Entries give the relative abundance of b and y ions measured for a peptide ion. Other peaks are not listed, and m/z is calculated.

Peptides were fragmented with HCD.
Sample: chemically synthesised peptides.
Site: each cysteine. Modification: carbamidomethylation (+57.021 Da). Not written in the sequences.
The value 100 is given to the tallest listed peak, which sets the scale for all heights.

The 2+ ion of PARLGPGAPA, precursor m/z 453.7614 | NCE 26
<pre>
169.097: 1 b2+
187.108: 88 y2+
258.145: 2 y3+
325.193: 3 b7++
325.198: 3 b3+
360.711: 12 b8++
409.238: 8 b9++
412.219: 1 y5+
438.282: 1 b4+
469.241: 1 y6+
495.304: 3 b5+
582.325: 1 y7+
592.357: 1 b6+
649.378: 6 b7+
720.415: 100 b8+
738.426: 2 y8+
809.463: 2 y9+
</pre>

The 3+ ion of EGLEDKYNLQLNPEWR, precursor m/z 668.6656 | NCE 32
<pre>
175.119: 11 y1+
187.071: 14 b2+
294.150: 24 y4++
300.155: 5 b3+
351.172: 2 y5++
361.198: 43 y2+
429.198: 2 b4+
471.743: 1 y7++
475.217: 2 b8++
490.241: 7 y3+
528.285: 1 y8++
531.759: 2 b9++
544.225: 2 b5+
585.307: 1 y9++
587.294: 100 y4+
595.788: 1 b10++
652.330: 1 b11++
672.320: 2 b6+
701.337: 59 y5+
730.886: 2 y11++
788.399: 2 y12++
814.421: 54 y6+
835.383: 3 b7+
852.921: 3 y13++
909.463: 1 y14++
937.973: 1 y15++
942.479: 17 y7+
949.426: 8 b8+
1055.563: 4 y8+
1062.510: 5 b9+
1169.606: 3 y9+
1190.569: 2 b10+
1303.653: 1 b11+
1332.670: 2 y10+
</pre>

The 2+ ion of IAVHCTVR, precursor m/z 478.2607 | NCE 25
<pre>
175.119: 8 y1+
185.128: 42 b2+
274.187: 2 y2+
284.197: 8 b3+
336.666: 84 y5++
375.235: 7 y3+
386.200: 100 y6++
421.256: 12 b4+
421.719: 78 y7++
535.266: 47 y4+
581.286: 3 b5+
672.325: 66 y5+
682.334: 2 b6+
771.393: 32 y6+
781.403: 4 b7+
842.430: 11 y7+
</pre>

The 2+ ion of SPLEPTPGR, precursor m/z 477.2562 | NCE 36
<pre>
175.119: 7 y1+
185.092: 26 b2+
232.140: 1 y2+
264.150: 3 y5++
298.176: 16 b3+
329.193: 16 y3+
427.219: 6 b4+
430.241: 4 y4+
433.740: 2 y8++
527.294: 100 y5+
656.336: 19 y6+
769.420: 20 y7+
779.393: 1 b8+
866.473: 1 y8+
</pre>

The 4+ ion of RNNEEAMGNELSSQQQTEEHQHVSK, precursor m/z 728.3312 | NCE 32
<pre>
147.113: 4 y1+
234.145: 15 y2+
271.151: 3 b2+
322.143: 6 b5++
333.213: 11 y3+
357.662: 11 b6++
385.194: 7 b3+
423.182: 3 b7++
470.272: 12 y4+
514.237: 16 b4+
547.765: 3 y9++
573.236: 32 b10++
598.331: 5 y5+
643.279: 42 b5+
675.823: 6 y11++
714.317: 100 b6+
735.390: 9 y6+
739.853: 6 y12++
783.369: 34 y13++
826.885: 88 y14++
845.357: 47 b7+
864.432: 11 y7+
883.427: 44 y15++
902.378: 29 b8+
947.948: 8 y16++
993.475: 8 y8+
1004.970: 6 y17++
1016.421: 17 b9+
1033.480: 16 y18++
1094.522: 12 y9+
1145.464: 22 b10+
1222.581: 7 y10+
1350.640: 5 y11+
</pre>

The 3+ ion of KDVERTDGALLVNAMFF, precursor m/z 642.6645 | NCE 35
<pre>
166.086: 100 y1+
244.129: 4 b2+
313.155: 91 y2+
343.198: 1 b3+
365.198: 1 b6++
422.712: 1 b7++
444.195: 1 y3+
472.240: 1 b4+
486.741: 8 b9++
543.283: 52 b10++
599.825: 100 b11++
628.341: 2 b5+
649.359: 66 b12++
706.381: 74 b13++
741.899: 75 b14++
807.419: 8 b15++
844.416: 5 b7+
972.474: 6 b9+
1085.559: 10 b10+
1198.643: 8 b11+
1297.711: 3 b12+
</pre>

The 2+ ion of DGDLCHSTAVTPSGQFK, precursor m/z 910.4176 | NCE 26
<pre>
147.113: 4 y1+
288.083: 13 b3+
294.181: 22 y2+
401.167: 6 b4+
479.261: 6 y4+
561.197: 10 b5+
630.323: 28 y12++
663.346: 100 y6+
698.256: 35 b6+
710.338: 25 y13++
764.394: 83 y7+
766.880: 40 y14++
785.288: 25 b7+
824.393: 4 y15++
837.365: 10 b16++
852.904: 77 y16++
863.462: 32 y8+
886.336: 14 b8+
934.499: 28 y9+
957.373: 26 b9+
1035.547: 26 y10+
1056.442: 71 b10+
1122.579: 56 y11+
1157.489: 58 b11+
1259.638: 33 y12+
1419.669: 4 y13+
1526.654: 5 b15+
</pre>

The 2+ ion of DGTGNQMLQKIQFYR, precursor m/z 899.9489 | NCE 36
<pre>
173.056: 8 b2+
175.119: 60 y1+
274.103: 13 b3+
331.125: 3 b4+
338.182: 27 y2+
445.168: 15 b5+
485.251: 38 y3+
573.226: 13 b6+
613.309: 89 y4+
613.839: 2 y9++
704.267: 7 b7+
726.393: 86 y5+
763.401: 9 y12++
817.351: 3 b8+
842.435: 8 y14++
854.488: 87 y6+
982.547: 100 y7+
1095.631: 99 y8+
1226.671: 66 y9+
1354.730: 17 y10+
1468.773: 4 y11+
1525.794: 7 y12+
</pre>

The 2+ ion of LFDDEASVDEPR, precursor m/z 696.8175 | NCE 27
<pre>
175.119: 1 y1+
261.160: 36 b2+
272.172: 37 y2+
376.187: 16 b3+
401.214: 16 y3+
451.714: 1 y8++
491.214: 10 b4+
509.228: 1 y9++
516.241: 25 y4+
566.741: 1 y10++
615.310: 22 y5+
620.256: 8 b5+
640.276: 7 y11++
691.293: 7 b6+
702.342: 64 y6+
773.379: 60 y7+
877.394: 1 b8+
902.421: 23 y8+
992.421: 2 b9+
1017.448: 29 y9+
1121.463: 1 b10+
1132.475: 100 y10+
1279.544: 12 y11+
</pre>

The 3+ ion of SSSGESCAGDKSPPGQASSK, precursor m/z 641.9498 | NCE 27
<pre>
175.071: 32 b2+
386.203: 29 y8++
448.167: 6 b5+
579.791: 8 y12++
674.347: 20 y7+
695.325: 11 y14++
738.841: 24 y15++
771.400: 19 y8+
803.362: 9 y16++
831.873: 50 y17++
875.389: 100 y18++
918.905: 7 y19++
</pre>

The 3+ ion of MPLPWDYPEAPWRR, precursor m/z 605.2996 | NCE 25
<pre>
175.119: 1 y1+
229.101: 6 b2+
307.680: 1 y4++
342.185: 29 b3+
343.198: 6 y5++
407.720: 1 y6++
439.237: 1 b4+
456.246: 1 y7++
537.778: 16 y8++
595.291: 4 y9++
614.352: 1 y4+
625.317: 1 b5+
685.389: 1 y5+
688.331: 7 y10++
736.857: 100 y11++
740.344: 2 b6+
793.399: 17 y12++
820.390: 1 b13++
841.926: 25 y13++
903.407: 1 b7+
911.485: 1 y7+
1074.548: 1 y8+
1129.502: 1 b9+
1189.575: 1 y9+
</pre>

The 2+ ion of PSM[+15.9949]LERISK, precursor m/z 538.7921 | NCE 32
<pre>
147.113: 44 y1+
185.092: 65 b2+
234.145: 40 y2+
332.127: 25 b3+
347.229: 9 y3+
365.681: 21 b6++
422.223: 27 b7++
445.212: 6 b4+
446.750: 37 y7++
465.739: 30 b8++
490.266: 100 y8++
503.330: 35 y4+
632.373: 53 y5+
730.355: 12 b6+
745.457: 81 y6+
843.439: 23 b7+
892.492: 49 y7+
930.471: 21 b8+
979.524: 98 y8+
</pre>

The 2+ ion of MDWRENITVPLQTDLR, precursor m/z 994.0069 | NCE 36
<pre>
175.119: 16 y1+
288.203: 82 y2+
403.230: 1 y3+
433.154: 1 b3+
504.278: 1 y4+
589.255: 3 b4+
632.336: 1 y5+
718.298: 1 b5+
777.934: 1 y13++
832.341: 1 b6+
842.473: 21 y7+
870.973: 100 y14++
941.541: 4 y8+
1042.589: 13 y9+
1046.472: 3 b8+
1145.541: 7 b9+
1155.673: 4 y10+
1269.716: 5 y11+
1355.678: 1 b11+
1398.759: 5 y12+
1699.811: 6 b14+
</pre>

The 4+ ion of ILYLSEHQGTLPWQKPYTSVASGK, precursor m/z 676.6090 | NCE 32
<pre>
147.113: 9 y1+
204.134: 9 y2+
227.175: 52 b2+
291.166: 16 y3+
362.203: 13 y4+
390.239: 10 b3+
455.237: 11 y9++
461.272: 3 y5+
483.589: 6 y13+++
519.285: 12 y10++
548.304: 6 y6+
571.796: 3 b10++
583.314: 3 y11++
649.352: 9 y7+
662.346: 7 y18+++
676.864: 19 b12++
705.360: 3 y19+++
724.880: 32 y13++
734.371: 15 y20+++
772.066: 14 y21+++
781.411: 3 b20+++
781.422: 3 y14++
812.415: 6 y8+
826.420: 50 y22+++
860.457: 9 y16++
864.115: 10 y23+++
909.468: 100 y9+
924.486: 8 y17++
993.016: 5 y18++
1037.563: 18 y10+
1101.053: 5 y20++
1142.584: 9 b10+
1165.621: 7 y11+
1351.700: 3 y12+
1448.753: 4 y13+
</pre>